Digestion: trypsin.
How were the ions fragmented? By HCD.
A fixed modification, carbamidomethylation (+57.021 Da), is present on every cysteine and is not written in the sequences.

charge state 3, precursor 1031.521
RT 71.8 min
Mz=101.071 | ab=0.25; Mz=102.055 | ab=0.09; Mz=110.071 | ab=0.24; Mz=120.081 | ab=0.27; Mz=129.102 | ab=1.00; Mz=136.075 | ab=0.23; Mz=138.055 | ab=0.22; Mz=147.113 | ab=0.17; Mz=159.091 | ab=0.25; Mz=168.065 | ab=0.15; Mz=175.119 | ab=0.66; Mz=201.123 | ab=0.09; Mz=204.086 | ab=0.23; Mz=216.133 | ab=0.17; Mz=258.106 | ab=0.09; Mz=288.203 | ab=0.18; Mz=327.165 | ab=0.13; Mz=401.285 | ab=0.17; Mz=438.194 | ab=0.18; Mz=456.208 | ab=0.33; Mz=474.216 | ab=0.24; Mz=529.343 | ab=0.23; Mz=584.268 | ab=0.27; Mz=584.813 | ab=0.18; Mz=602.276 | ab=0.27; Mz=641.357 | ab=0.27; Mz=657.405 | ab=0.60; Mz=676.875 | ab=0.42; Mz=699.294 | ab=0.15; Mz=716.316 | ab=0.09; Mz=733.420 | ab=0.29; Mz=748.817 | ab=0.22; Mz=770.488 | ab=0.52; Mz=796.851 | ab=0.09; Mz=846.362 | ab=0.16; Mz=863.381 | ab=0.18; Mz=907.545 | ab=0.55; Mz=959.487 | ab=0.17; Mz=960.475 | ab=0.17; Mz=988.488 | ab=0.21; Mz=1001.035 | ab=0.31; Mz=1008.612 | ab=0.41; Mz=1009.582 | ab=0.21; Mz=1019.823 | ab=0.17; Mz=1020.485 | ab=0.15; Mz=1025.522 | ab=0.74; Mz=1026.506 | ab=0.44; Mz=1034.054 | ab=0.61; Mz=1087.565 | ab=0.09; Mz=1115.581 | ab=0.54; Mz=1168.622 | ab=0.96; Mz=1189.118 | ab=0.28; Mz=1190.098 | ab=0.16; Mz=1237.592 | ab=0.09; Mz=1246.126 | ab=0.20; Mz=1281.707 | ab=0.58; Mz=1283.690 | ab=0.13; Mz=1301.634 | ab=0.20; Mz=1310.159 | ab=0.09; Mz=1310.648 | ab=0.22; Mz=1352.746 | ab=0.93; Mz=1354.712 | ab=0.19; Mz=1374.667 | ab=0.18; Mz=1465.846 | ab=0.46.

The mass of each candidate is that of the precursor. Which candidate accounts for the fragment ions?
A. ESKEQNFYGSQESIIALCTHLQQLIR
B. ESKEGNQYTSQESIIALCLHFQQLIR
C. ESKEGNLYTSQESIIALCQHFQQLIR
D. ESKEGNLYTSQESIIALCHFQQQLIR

A, sequence ESKEQNFYGSQESIIALCTHLQQLIR. A count of matched b and y ions gives 25 for A, 8 for B, 9 for C and 9 for D.

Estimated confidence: very strong
Assignments:
mz,ion
175.119,y1
288.203,y2
401.285,y3
529.343,y4
657.405,y5
770.488,y6
907.545,y7
1168.622,y9
584.813,y9^2
1281.707,y10
641.357,y10^2
1352.746,y11
676.875,y11^2
1465.846,y12
733.420,y12^2
1034.054,y18^2
1115.581,y19^2
1189.118,y20^2
1246.126,y21^2
1310.159,y22^2
1374.667,y23^2
959.487,y24^3
474.216,b4
602.276,b5
716.316,b6
863.381,b7
1301.634,y22-17^2
327.165,b3-18
456.208,b4-18
584.268,b5-18
699.294,b6-17
846.362,b7-17
748.817,b13-18^2
102.055,a1
1025.522,parent-18^3
201.123,int(SI)
216.133,int(SK)
258.106,int(EQ)
101.071,imm. Q
110.071,imm. H
120.081,imm. F
136.075,imm. Y